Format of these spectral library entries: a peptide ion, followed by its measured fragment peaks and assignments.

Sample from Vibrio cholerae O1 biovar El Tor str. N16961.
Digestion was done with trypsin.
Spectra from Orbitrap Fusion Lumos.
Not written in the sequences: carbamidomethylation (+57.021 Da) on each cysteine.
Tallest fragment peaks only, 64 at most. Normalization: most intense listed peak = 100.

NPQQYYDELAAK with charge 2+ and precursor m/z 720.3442
101.071 11 imm Q
120.081 14
129.103 19 y1-H2O
130.087 8 y1-NH3
136.076 57 imm Y
141.103 12
147.113 21 y1
157.134 8
169.097 25
175.119 20
183.149 10
185.129 7
198.087 7
211.144 7
215.140 14
218.150 6 y2
219.150 6
226.119 8
226.155 6
228.134 24
240.098 6
240.135 13
243.133 7
244.093 9
244.166 28
258.108 7
270.108 6
289.188 8 y3
304.163 6
306.109 7
311.172 34
323.136 7 b3-NH3
329.183 26
332.162 7
335.150 11
340.160 9 b3
368.194 18
424.259 11
444.727 21
469.242 6
497.235 26
619.342 29
646.343 8 y6
665.327 9
734.372 10
752.301 7
789.462 9
791.390 29 y7-H2O
809.404 18 y7
815.429 11
851.367 8
888.443 100
904.483 13
972.468 19 y8
978.481 13
1011.595 12
1051.507 14
1061.510 15
1083.496 12 y9-NH3
1100.529 13 y9
1107.530 12
1167.733 11
1195.724 22
1219.597 39
Posterior probability: 0.99

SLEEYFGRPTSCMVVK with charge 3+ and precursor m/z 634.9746
101.071 3
102.055 4 imm E
104.053 4 imm M
110.071 6
120.081 12 imm F
129.103 14 y1-H2O
130.086 8 y1-NH3
136.076 18 imm Y
147.113 18 y1
159.092 3
173.129 100 y3++
175.120 5
178.361 5
183.149 5
185.166 2
197.129 3
199.182 3
201.124 24 b2
204.135 4
211.145 4
212.104 3
215.140 5 int(LE-CO)
231.098 3 int(EE-CO)
241.082 4 int(EE-H2O)
243.133 3 int(LE)
246.181 16 y2
259.094 6 int(EE)
330.167 5 b3
345.250 2 y3
486.308 3
567.789 13 y10++
568.301 5
571.379 3
578.319 2
600.276 4
614.265 4
616.342 3
617.297 8
641.327 13 y11++
658.322 2
722.857 20 y12++
772.420 6
778.378 4 y13-H2O++
782.363 4
787.379 18 y13++
814.408 3
842.904 6 y14-H2O++
851.899 39 y14++
883.546 3
921.455 7 y8
927.485 4
1008.479 4
1036.483 3
1100.483 4
1134.589 3
1199.549 5
1229.513 3
1328.588 4
1330.582 3
1358.537 4
1359.559 5
1429.627 4
1457.637 3
1528.656 3
Posterior probability: 0.99

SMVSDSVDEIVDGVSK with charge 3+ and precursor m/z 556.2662
102.055 11 imm E
120.081 8
129.102 11 y1-H2O
136.076 5
143.082 27
147.113 11 y1
159.113 5
171.113 4
183.149 31
185.165 6
187.108 8 y4-NH3++
191.085 36 a2
197.129 5
199.181 6
201.123 4
203.066 5 int(SD)
211.144 38
215.103 7 int(VD)
215.139 5
216.135 5 y2-H2O
217.082 8 int(DE-CO)
219.080 30 b2
227.175 4
234.145 33 y2
245.077 20 int(DE)
272.088 6 int(SDS-H2O)
272.125 8 int(VDG)
275.173 5
284.125 6 int(VSD-H2O)
290.098 8 int(SDS)
302.135 9 int(VSD)
318.149 11 b3
324.228 14
343.202 5
358.163 5 int(DEI)
371.151 8
389.168 7 int(VSDS)
390.235 32 y4
437.312 4
492.211 4 a5
502.194 4 b5-H2O
504.195 6
505.263 54 y5
520.204 6 b5
571.218 6
576.299 12
589.229 11 b6-H2O
604.331 100 y6
607.239 10 b6
616.366 6
675.370 18
688.294 5 b7-H2O
717.415 35 y7
788.453 21
821.333 7 b8
828.452 5 y8-H2O
842.436 6
846.457 18 y8
901.536 27
932.367 5 b9-H2O
950.376 8 b9
961.485 33 y9
998.541 5
1014.618 8
Posterior probability: 0.99

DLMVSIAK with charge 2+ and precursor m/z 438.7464
102.055 2
104.053 8 imm M
110.072 3
120.081 11
129.103 9 y1-H2O
130.087 3 y1-NH3
136.076 11
141.102 4
143.118 2
147.113 7 y1
156.102 2
157.134 1
166.086 1
169.097 2 int(VS-H2O)
169.134 2
171.112 1
173.129 3
175.119 6
181.097 4
183.113 7
183.149 1
184.097 1
185.165 3
187.108 1 int(VS)
197.128 1
199.180 2
200.140 4 y2-H2O
201.124 100 a2
203.121 6 int(MV-CO)
217.136 2
218.150 16 y2
222.656 2
228.135 1
229.118 19 b2
231.116 6 int(MV)
249.123 2
266.151 2
272.161 2 int(SIA)
282.181 4 int(VSI-H2O)
292.130 3
300.137 7 int(MVS-H2O)
300.192 1 int(VSI)
318.148 8 int(MVS)
325.703 1
331.235 5 y3
359.239 2
360.158 2 b3
369.223 1
371.174 1
371.229 3 int(VSIA)
385.233 2
403.238 2
413.222 5
418.267 19 y4
472.327 3
478.778 2
488.284 2
517.335 22 y5
585.409 9
648.375 41 y6
650.398 2
696.442 2
713.474 2
774.407 2
Posterior probability: 0.99

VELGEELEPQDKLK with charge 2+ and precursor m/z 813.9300
101.070 9 imm Q
102.055 11 imm E
110.072 31
129.102 37 y1-H2O
130.086 11 y1-NH3
136.075 23
147.112 21 y1
171.149 13
175.119 33
178.337 20
185.092 11
185.164 15
187.071 14 int(GE)
197.164 9
199.143 15
201.123 41 a2
210.025 14
213.160 10
215.140 12
226.118 9 int(PQ)
229.118 74 b2
230.116 7
260.196 8 y2
288.202 12
300.154 8 int(ELG)
312.190 8
313.190 8
316.117 9
341.146 12 int(PQD)
342.201 8 b3
388.294 12 y3
429.197 23 int(ELGE)
466.730 10
469.239 21 int(PQDK)
472.289 10
498.254 8
503.323 10 y4
528.262 10 b5
558.243 11
582.325 12 int(PQDKL)
614.362 28
694.344 9
699.876 12 y12++
715.350 10
728.429 100 y6
764.897 10
780.926 11
789.410 12
795.403 8
805.409 9 prec-NH3++
807.424 11
808.425 19
824.468 8
839.463 15 y7-H2O
857.468 18 y7
932.452 31
970.553 27 y8
1082.512 10
1099.596 17 y9
1100.540 85
1171.560 10
1228.634 8 y10
1285.664 40 y11
1398.745 22 y12
Posterior probability: 0.99

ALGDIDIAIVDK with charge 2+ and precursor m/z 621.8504
101.071 15
102.055 17
103.039 100
110.072 35
115.086 15
120.081 68
129.103 65 y1-H2O
130.087 25 y1-NH3
131.070 19
133.086 89
136.076 87
143.117 18
147.065 23
147.113 41 y1
157.134 92 a2
169.133 27
171.113 25
173.128 46
175.119 57
177.112 34
183.150 27
185.129 40 b2
185.165 30
197.129 23
200.139 39
201.124 46
211.108 25
213.160 18
215.139 22
219.080 21
226.119 47
228.134 47
229.118 23
242.151 27 b3
247.075 38
254.150 32
258.145 28
276.156 23
325.185 23
346.143 17
357.176 18 b4
375.223 17
424.255 16
440.233 15
545.327 17 y5
577.296 30
585.289 19 b6
595.305 19
605.340 21
676.360 20
708.388 16
747.403 23
773.444 25 y7
818.442 29
832.441 21
871.456 40
889.476 42
895.542 18
1002.551 17
1058.574 66 y10
1073.593 17
1074.596 18
1144.622 15
1145.620 21
Posterior probability: 0.98